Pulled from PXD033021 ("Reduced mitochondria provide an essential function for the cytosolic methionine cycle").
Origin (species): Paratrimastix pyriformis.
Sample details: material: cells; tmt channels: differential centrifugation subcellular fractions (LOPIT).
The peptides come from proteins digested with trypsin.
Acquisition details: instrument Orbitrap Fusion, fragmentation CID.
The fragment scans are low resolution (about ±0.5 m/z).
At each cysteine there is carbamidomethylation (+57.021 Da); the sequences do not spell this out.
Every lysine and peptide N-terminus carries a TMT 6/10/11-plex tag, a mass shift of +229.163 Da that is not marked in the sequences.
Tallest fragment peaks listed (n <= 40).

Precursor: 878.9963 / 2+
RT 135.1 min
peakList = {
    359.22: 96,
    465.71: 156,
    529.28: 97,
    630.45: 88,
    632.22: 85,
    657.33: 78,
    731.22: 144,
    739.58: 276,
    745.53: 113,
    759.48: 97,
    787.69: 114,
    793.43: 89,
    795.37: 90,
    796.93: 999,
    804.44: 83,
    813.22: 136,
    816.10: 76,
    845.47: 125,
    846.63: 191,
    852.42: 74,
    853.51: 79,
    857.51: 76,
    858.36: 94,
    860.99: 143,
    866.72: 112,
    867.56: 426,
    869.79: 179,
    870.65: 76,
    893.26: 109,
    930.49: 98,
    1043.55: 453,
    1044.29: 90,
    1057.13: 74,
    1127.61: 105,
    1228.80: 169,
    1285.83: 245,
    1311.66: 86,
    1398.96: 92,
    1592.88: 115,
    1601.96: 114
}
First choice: ELGPLCVELAIASR
Match confidence: 99%
Mods: only the fixed ones; Mass error: +1.4 ppm; Share of listed intensity explained: 26%; Cleavages seen: 8 of 13; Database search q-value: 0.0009; Residues the ladder does not order: P4-L5, L9-A10, I11-R14
Peak identities:
b_5 739.58
y_12 1285.83
p-H2O++ 869.79
y_11 1228.80
b_8 1127.61
y_7 759.48
b_3 529.28
b_1 359.22
y_8 858.36
y_13 1398.96
y_6 630.45
b_10 1311.66